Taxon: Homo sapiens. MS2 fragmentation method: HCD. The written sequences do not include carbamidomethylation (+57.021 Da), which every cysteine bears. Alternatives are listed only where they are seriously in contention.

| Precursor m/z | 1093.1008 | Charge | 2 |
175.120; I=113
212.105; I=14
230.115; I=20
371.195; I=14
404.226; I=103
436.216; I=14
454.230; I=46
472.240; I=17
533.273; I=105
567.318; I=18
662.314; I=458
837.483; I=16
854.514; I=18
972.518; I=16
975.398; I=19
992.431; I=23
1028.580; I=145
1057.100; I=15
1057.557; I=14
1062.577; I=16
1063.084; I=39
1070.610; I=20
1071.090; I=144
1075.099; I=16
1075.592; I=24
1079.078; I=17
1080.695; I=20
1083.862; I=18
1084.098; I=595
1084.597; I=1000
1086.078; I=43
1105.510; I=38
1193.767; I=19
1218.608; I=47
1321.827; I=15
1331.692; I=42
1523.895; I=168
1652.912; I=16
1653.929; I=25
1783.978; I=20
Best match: [Carbamyl]-RSIRIGKILIQSDEETQR (highly likely)
Mods: carbamylation on the N-terminus
Formula: C91H161N31O31
Precursor error: -4.8 ppm
Intensity explained: 80%
Cleavages seen: 9 of 17
Source protein: Uracil phosphoribosyltransferase homolog (UPRT, Q96BW1)
Residues: 200-217
Observed mass: 2184.187 Da
Order not fixed by the main ion series: R1-K7, S12-D13, T16-Q17
Fragment annotation: 175.120 y1 | 404.226 y3 | 533.273 y4 | 662.314 y5 | 992.431 y8 | 1105.510 y9 | 1218.608 y10 | 1331.692 y11 | 1080.695 b9 | 1193.767 b10 | 1321.827 b11 | 1523.895 b13 | 1652.912 b14 | 975.398 y8-NH3 | 1084.098 p-H2O(2+) | 1084.597 p-NH3(2+) | 212.105 internal TQ-H2O | 230.115 internal TQ